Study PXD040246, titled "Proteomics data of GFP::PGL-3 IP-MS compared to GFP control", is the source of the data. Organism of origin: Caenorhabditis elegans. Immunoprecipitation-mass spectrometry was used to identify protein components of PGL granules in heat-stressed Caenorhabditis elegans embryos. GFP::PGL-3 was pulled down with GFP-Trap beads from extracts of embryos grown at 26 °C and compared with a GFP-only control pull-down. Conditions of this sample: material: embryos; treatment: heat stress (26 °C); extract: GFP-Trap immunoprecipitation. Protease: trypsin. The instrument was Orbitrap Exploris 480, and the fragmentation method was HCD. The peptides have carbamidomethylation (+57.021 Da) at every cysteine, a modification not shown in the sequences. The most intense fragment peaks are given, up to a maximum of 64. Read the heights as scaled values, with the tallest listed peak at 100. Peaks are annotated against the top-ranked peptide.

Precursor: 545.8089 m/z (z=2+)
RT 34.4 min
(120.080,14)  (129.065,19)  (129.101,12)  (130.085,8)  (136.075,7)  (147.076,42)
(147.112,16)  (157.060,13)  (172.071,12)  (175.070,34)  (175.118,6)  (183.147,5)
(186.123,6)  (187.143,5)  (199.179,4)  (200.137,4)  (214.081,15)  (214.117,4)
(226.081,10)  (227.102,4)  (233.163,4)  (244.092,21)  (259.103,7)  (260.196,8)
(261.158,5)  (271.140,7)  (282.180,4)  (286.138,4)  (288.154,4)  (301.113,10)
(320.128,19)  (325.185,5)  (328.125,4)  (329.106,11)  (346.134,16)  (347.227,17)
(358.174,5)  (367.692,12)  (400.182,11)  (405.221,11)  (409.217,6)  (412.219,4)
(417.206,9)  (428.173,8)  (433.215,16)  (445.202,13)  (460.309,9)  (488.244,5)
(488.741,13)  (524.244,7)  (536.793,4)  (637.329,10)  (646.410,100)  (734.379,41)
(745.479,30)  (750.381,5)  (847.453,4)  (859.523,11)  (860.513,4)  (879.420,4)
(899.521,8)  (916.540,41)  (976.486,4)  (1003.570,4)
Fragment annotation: y1-H2O at 129.101, y1-NH3 at 130.085, a2 at 147.076, y1 at 147.112, b2-H2O at 157.060, int(GN) at 172.071, b2 at 175.070, int(NV-CO) at 186.123, b3-H2O at 214.081, int(NV) at 214.117, int(SGN) at 259.103, y2 at 260.196, int(GNV) at 271.140, int(SLS) at 288.154, b4-H2O at 328.125, b4-NH3 at 329.106, b4 at 346.134, y3 at 347.227, a5 at 417.206, b5-NH3 at 428.173, b5 at 445.202, y4 at 460.309, y6 at 646.410, y7 at 745.479, y8 at 859.523, y9-NH3 at 899.521, y9 at 916.540, y10 at 1003.570
Putative peptide: SSGNVVSLSLK - confident, 99%
Theoretical neutral mass: 1089.6030 Da
Precursor error: +0.2 ppm
Cleavages seen: 9 of 10
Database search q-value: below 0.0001
Neutral mass: 1089.603 Da
Stretches of unproven order: V6-S7